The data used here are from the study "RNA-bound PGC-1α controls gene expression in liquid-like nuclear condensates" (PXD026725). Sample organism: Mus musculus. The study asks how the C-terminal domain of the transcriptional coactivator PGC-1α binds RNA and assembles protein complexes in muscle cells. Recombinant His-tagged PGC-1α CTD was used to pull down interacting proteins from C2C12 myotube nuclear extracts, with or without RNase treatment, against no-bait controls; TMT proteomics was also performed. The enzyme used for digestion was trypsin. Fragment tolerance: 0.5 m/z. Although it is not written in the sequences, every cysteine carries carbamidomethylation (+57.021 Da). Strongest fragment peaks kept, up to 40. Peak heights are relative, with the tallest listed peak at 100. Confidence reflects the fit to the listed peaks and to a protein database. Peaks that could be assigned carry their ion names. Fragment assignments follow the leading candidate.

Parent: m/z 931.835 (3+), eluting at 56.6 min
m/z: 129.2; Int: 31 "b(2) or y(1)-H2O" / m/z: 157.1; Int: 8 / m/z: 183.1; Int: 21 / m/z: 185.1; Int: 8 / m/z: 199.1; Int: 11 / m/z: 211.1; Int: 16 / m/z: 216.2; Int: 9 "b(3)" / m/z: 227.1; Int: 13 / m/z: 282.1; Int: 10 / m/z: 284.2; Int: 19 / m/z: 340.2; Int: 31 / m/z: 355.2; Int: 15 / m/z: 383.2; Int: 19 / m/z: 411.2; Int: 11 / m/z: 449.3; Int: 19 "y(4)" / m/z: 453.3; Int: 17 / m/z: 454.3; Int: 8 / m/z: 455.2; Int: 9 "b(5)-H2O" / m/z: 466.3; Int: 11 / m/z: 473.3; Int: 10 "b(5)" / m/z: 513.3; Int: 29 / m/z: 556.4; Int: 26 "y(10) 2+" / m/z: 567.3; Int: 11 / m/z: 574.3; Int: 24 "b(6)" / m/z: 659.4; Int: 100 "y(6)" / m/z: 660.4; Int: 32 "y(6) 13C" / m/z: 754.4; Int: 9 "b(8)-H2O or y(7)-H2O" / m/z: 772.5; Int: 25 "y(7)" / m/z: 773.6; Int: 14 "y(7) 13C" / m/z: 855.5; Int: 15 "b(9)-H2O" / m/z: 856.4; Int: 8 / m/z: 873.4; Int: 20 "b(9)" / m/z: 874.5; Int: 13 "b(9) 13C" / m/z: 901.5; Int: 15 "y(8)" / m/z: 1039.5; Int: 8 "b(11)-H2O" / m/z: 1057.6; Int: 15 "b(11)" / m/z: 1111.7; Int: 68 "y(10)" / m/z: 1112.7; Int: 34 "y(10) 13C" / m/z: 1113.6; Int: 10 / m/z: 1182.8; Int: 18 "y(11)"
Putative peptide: AGSKETPTTPSPEGVTAAPLEIPISSKK - high, 90%
PTMs: none
Elemental formula: C122H205N31O43
Backbone bonds with an ion: 11 of 27
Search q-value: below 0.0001
Protein: Nascent polypeptide-associated complex subunit alpha, muscle-specific form (Naca, P70670)
Protein positions: 1390-1417
Residues whose order the peaks leave open: A1-S3, K4-E5, P7-T9, P10-S11, P12-A17, P19-L20, P23-I24, S25-K28